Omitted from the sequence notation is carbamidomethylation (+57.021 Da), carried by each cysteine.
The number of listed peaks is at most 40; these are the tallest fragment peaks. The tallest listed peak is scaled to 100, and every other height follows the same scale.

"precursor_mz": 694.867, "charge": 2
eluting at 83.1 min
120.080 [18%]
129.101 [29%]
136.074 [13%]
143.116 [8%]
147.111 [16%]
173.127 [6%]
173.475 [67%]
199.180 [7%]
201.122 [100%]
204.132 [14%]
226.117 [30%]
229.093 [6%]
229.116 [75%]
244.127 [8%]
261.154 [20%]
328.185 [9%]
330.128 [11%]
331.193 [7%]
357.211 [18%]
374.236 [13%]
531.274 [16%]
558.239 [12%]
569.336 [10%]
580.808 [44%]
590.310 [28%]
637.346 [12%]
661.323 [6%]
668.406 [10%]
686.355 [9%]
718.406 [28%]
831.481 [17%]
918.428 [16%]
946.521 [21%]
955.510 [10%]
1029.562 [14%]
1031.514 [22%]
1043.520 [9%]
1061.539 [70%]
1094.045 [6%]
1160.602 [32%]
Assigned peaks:
147.111  y1
204.132  y2
261.154  y3
374.236  y4
590.310  y6
718.406  y7
831.481  y8
946.521  y9
1061.539  y10
531.274  y10^2+
1160.602  y11
580.808  y11^2+
637.346  y12^2+
229.116  b2
328.185  b3
558.239  b5
129.101  y1-18
244.127  y3-17
357.211  y4-17
1043.520  y10-18
201.122  a2
686.355  prec-17^2+
330.128  internal-VDD
Peptide: DLVDDLKSELGGK - 0.99
Backbone bonds with an ion: 11 of 12; Residues the ladder does not order: S8-E9

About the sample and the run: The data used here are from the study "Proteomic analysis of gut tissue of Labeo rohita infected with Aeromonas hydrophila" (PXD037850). The sample originates from Labeo rohita. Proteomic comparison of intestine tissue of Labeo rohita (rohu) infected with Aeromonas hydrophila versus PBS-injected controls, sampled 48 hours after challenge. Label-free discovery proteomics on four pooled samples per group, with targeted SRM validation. Sample conditions: material: intestine tissue; treatment: vehicle (PBS injection); time: 48 hours post infection. Proteins were proteolysed with trypsin. Run on Orbitrap Fusion, fragmented with HCD.